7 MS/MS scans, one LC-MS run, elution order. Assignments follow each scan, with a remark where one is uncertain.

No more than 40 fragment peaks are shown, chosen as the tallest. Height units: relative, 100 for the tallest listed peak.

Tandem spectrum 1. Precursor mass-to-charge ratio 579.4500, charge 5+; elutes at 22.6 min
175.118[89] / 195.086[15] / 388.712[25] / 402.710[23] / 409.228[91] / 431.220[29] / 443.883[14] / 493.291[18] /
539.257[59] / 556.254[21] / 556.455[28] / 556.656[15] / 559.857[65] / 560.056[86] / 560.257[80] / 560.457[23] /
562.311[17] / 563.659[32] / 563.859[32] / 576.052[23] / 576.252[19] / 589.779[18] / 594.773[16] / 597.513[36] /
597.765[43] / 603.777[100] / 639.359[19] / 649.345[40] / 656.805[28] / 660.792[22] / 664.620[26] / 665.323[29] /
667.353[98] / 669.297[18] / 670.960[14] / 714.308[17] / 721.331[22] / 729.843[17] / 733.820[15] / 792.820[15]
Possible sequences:
* (+304.21)-STSSHGTDEMESSSYRDRS(+79.97)PHR [likely, 75%]
* (+304.21)-STSSHGTDEMESSS(+79.97)YRDRSPHR [long shot, 5%]
* other [long shot, 20%]
Localization is not certain.
Measured neutral mass: 2892.214 Da
Assignments under the best match: [(175.118, "y1"), (195.086, "int. HG"), (402.710, "b5^2"), (409.228, "y3"), (431.220, "b6^2"), (493.291, "b2"), (539.257, "b8^2"), (559.857, "p-H3PO4^5"), (560.056, "p-H3PO4^5 13C"), (560.257, "p-H3PO4^5 13C2"), (560.457, "p-H3PO4^5 13C3"), (562.311, "b3-H2O"), (576.052, "p-NH3^5"), (576.252, "p-NH3^5 13C"), (594.773, "b9-H2O^2"), (603.777, "b9^2"), (639.359, "a4"), (649.345, "b4-H2O"), (665.323, "y11-H3PO4^2"), (667.353, "b4"), (669.297, "b10^2"), (714.308, "y11^2"), (729.843, "y12-H3PO4^2"), (733.820, "b11^2")]

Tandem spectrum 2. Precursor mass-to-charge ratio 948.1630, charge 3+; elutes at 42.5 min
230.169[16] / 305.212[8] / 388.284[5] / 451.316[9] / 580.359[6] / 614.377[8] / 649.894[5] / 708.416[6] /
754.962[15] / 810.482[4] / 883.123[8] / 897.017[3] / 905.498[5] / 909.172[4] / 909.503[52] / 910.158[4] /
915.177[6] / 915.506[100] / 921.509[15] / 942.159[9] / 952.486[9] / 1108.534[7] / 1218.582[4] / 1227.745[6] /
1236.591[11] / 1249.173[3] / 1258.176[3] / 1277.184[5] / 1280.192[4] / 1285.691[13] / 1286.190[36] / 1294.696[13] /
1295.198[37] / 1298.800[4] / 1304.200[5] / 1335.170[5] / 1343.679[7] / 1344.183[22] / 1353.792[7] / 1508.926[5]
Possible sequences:
* (+42.01)-SESSSK(+304.21)SS(+79.97)QPLASK(+304.21)QEK(+304.21) [toss-up, 45%]
* (+42.01)-SESSSK(+304.21)S(+79.97)SQPLASK(+304.21)QEK(+304.21) [toss-up, 40%]
* other [long shot, 15%]
Localization is not certain.
Measured neutral mass: 2841.467 Da
Assignments under the best match: [(305.212, "tag ion"), (451.316, "y1"), (580.359, "y2"), (614.377, "y5^2"), (649.894, "y6^2"), (708.416, "y3"), (754.962, "y8^2"), (810.482, "y9-NH3^2"), (897.017, "y11-H3PO4^2"), (915.506, "p-H3PO4^3"), (942.159, "p-H2O^3"), (952.486, "b6"), (1108.534, "b8-H3PO4"), (1227.745, "y5"), (1236.591, "b9-H3PO4"), (1508.926, "y8")]

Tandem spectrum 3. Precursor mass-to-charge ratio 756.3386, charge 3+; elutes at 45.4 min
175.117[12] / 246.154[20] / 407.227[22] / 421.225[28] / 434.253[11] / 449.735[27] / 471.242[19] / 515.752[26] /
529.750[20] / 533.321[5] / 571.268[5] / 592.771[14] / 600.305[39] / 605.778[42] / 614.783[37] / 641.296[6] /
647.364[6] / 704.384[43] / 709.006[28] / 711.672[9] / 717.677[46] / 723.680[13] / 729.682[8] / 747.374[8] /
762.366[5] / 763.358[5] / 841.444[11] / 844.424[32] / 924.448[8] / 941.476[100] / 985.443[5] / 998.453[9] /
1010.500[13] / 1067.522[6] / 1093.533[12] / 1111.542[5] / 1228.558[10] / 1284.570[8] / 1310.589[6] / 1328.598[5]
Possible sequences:
* (+304.21)-EVGGGHGC(+57.02)TS(+79.97)PPFPQEAR [very likely, 90%]
* (+304.21)-EVGGGHGC(+57.02)T(+79.97)SPPFPQEAR [long shot, 5%]
Localization is not certain.
Protein's organism: Homo sapiens
Measured neutral mass: 2265.994 Da
Assignments under the best match: [(175.117, "y1"), (246.154, "y2"), (421.225, "b6^2"), (434.253, "b1"), (449.735, "b7^2"), (471.242, "y8^2"), (529.750, "b8^2"), (533.321, "b2"), (571.268, "b9-H2O^2"), (600.305, "y5"), (614.783, "b10-H3PO4^2"), (647.364, "b4"), (704.384, "b5"), (723.680, "p-H3PO4^3"), (747.374, "y6"), (841.444, "b6"), (844.424, "y7"), (924.448, "y8-NH3"), (941.476, "y8"), (1010.500, "y9-H3PO4"), (1111.542, "y10-H3PO4"), (1228.558, "b10-H3PO4"), (1328.598, "y12-H3PO4")]

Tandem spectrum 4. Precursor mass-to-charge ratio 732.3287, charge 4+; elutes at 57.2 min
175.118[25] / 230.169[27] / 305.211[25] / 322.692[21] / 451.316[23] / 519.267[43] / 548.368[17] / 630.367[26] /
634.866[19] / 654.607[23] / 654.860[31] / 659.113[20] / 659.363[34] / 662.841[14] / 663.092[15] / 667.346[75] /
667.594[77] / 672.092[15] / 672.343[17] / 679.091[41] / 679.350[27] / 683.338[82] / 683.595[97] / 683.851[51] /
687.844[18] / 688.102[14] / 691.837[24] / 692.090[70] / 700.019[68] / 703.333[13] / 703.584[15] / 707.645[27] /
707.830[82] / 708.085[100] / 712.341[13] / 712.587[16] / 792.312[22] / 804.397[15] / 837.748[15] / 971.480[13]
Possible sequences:
* (+304.21)-RNS(+79.97)TTIM(+15.99)SRHS(+79.97)LEEGLDMVNR [long shot, 25%]
* (+304.21)-RNS(+79.97)TTIM(+15.99)S(+79.97)RHSLEEGLDMVNR [long shot, 15%]
* (+304.21)-RNS(+79.97)T(+79.97)TIM(+15.99)SRHSLEEGLDMVNR [long shot, 5%]
* (+304.21)-RNS(+79.97)TT(+79.97)IM(+15.99)SRHSLEEGLDMVNR [long shot, 5%]
* other [toss-up, 50%]
Localization is not certain.
Measured neutral mass: 2925.286 Da
Assignments under the best match: [(175.118, "y1"), (322.692, "b3-H3PO4^2"), (519.267, "y4"), (707.830, "p-H3PO4^4"), (708.085, "p-H3PO4^4 13C"), (804.397, "y7")]

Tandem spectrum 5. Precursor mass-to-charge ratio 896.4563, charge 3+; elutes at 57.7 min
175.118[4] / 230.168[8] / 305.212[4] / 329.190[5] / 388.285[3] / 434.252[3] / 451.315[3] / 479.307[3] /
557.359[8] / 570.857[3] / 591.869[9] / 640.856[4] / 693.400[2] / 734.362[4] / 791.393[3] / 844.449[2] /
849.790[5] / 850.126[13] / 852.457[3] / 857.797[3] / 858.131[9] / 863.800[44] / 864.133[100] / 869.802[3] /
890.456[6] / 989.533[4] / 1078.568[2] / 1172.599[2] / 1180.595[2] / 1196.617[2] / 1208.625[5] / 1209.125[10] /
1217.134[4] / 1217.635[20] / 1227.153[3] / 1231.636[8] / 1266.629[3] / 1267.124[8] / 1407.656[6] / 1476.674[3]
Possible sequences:
* (+304.21)-EWNGVVSESDS(+79.97)PVK(+304.21)RPGR [very likely, 90%]
Protein's organism: Homo sapiens
Measured neutral mass: 2686.347 Da
Assignments: [(175.118, "y1"), (305.212, "tag ion"), (329.190, "y3"), (434.252, "b1"), (557.359, "y7^2"), (591.869, "y8-H3PO4^2"), (640.856, "y8^2"), (791.393, "b4"), (863.800, "p-H3PO4^3"), (864.133, "p-H3PO4^3 13C"), (890.456, "b5"), (989.533, "b6"), (1078.568, "y17-H3PO4^2"), (1407.656, "b10"), (1476.674, "b11-H3PO4")]

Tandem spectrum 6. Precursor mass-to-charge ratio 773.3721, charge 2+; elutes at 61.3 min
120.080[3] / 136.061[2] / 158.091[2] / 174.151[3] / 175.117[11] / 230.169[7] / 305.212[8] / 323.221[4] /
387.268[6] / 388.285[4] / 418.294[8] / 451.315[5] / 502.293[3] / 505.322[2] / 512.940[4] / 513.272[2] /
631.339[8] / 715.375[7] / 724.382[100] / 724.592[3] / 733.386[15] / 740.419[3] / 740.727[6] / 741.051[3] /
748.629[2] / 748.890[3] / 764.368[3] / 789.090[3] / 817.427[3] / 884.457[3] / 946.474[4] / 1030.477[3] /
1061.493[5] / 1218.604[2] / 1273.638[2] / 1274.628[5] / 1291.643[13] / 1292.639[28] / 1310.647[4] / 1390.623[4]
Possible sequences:
* (+304.21)-LSQS(+79.97)DEDVIR [very likely, 95%]
Measured neutral mass: 1544.730 Da
Assignments: [(158.091, "y1-NH3"), (175.117, "y1"), (305.212, "tag ion"), (387.268, "y3"), (418.294, "b1"), (502.293, "y4"), (505.322, "b2"), (631.339, "y5"), (724.382, "p-H3PO4^2"), (764.368, "p-H2O^2"), (817.427, "b5-H3PO4"), (946.474, "b6-H3PO4"), (1030.477, "y9-H3PO4"), (1061.493, "b7-H3PO4"), (1273.638, "b9-H3PO4")]

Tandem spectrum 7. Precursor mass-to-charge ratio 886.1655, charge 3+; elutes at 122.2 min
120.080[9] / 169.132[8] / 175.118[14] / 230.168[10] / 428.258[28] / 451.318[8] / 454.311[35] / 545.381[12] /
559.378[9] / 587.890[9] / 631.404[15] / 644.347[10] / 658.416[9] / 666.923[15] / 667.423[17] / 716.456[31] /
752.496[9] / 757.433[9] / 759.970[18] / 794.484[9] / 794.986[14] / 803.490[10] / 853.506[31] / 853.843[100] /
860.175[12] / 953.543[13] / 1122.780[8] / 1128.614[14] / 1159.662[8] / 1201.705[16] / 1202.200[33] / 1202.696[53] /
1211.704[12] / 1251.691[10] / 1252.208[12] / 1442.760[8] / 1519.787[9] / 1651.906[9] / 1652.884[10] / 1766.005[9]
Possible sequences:
* (+304.21)-K(+304.21)GLPLGSAVSSPVLFS(+79.97)PVGR [near certain, 99%]
Protein's organism: Homo sapiens
Measured neutral mass: 2655.475 Da
Assignments: [(120.080, "immonium F"), (175.118, "y1"), (428.258, "y4"), (454.311, "b3^2"), (559.378, "b5^2"), (587.890, "b6^2"), (631.404, "b7^2"), (644.347, "y6-H3PO4"), (666.923, "b8^2"), (667.423, "b8^2 13C"), (716.456, "b9^2"), (757.433, "y7-H3PO4"), (759.970, "b10^2"), (794.484, "b11-H2O^2"), (794.986, "b11-H2O^2 13C"), (803.490, "b11^2"), (853.506, "p-H3PO4^3"), (953.543, "y9-H3PO4"), (1651.906, "y17-H3PO4")]

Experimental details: The study covers Homo sapiens and Bos taurus. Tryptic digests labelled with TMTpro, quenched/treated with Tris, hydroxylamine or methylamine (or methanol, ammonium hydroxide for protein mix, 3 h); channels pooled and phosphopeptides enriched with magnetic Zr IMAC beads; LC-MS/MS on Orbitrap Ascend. Enzymatic digestion was performed using trypsin. How were the spectra acquired? On Orbitrap Ascend, using HCD.